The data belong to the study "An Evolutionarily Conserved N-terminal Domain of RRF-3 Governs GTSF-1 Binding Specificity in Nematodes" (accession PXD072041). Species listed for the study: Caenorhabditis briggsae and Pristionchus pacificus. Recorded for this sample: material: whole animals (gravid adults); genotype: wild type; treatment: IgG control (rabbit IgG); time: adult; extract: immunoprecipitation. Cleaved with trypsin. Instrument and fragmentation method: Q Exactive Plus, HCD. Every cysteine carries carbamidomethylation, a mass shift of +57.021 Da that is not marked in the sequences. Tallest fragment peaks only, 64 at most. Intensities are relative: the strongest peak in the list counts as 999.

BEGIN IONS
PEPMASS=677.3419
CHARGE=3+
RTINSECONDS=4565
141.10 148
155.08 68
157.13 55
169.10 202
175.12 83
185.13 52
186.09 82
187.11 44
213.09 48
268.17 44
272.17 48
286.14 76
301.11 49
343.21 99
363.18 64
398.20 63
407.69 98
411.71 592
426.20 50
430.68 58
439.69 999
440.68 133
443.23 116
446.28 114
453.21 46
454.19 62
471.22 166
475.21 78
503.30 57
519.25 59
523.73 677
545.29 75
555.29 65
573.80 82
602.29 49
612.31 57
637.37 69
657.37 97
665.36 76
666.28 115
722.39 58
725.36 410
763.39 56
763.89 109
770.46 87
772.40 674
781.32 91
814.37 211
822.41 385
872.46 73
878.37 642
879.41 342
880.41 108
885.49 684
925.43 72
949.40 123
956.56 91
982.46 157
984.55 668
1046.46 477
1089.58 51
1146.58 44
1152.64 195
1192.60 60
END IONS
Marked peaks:
mz,ion
175.12,y1 +R
519.25,y5
666.28,y6 +M(+15.99)
781.32,y7 +D
878.37,y8 +P
439.69,y8++
949.40,y9 +A
475.21,y9++
1046.46,y10 +P
523.73,y10++
446.28,b4
503.30,b5 +G
657.37,b7 +PG
770.46,b8 +I
885.49,b9 +D
984.55,b10 +V
1152.64,b12 +PA
602.29,y6-CH4SO
814.37,y8-CH4SO
407.69,y8-CH4SO++
430.68,y8-H2O++
982.46,y10-CH4SO
169.10,b2-NH3
956.56,a10
155.08,internal GP
213.09,internal PD
268.17,internal LGP
286.14,internal GID
Peptide call: KGFLGPGIDVPAPDM(+15.99)GTGER
ID confidence: 99%
Modifications: oxidation on M15
Formula: C88H140N24O29S
Mass error: +4.9 ppm
Matched intensity: 57%
Protein match: Glutamate dehydrogenase (WBGene00304687, A0A8R1V652)
Species: Pristionchus pacificus
Precursor neutral mass: 2029.004 Da
Order taken from the database: K1-L4, P6-G7, G16-E19